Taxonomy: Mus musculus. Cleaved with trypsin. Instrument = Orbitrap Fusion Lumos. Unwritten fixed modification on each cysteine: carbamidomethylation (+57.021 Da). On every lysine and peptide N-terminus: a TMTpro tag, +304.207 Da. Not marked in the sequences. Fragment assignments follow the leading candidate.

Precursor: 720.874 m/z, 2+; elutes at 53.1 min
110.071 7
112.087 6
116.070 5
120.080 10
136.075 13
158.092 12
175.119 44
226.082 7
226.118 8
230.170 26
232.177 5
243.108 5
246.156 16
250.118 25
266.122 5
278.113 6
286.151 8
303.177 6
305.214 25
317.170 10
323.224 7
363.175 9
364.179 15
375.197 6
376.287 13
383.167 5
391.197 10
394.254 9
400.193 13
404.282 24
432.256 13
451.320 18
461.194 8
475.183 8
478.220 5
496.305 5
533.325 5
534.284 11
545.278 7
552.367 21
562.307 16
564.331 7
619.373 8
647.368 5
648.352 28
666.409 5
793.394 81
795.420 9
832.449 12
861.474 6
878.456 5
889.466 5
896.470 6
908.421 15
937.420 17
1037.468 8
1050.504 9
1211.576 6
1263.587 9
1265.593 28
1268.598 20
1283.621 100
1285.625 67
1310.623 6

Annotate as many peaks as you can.
m/z 112.087: Imm-R-NH3
m/z 120.080: Imm-F
m/z 158.092: y1-NH3
m/z 175.119: y1
m/z 286.151: y2-NH3
m/z 303.177: y2
m/z 305.214: intact tag
m/z 376.287: a1
m/z 400.193: y3-NH3
m/z 404.282: b1
m/z 533.325: b2
m/z 545.278: y4
m/z 648.352: b3
m/z 793.394: y6
m/z 795.420: b4
m/z 878.456: b5-H2O
m/z 896.470: b5
m/z 908.421: y7
m/z 1037.468: y8

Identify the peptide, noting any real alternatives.
#1 VEDFTQNQR, very high

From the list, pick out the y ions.
y1, y2, y4, y6, y7 and y8.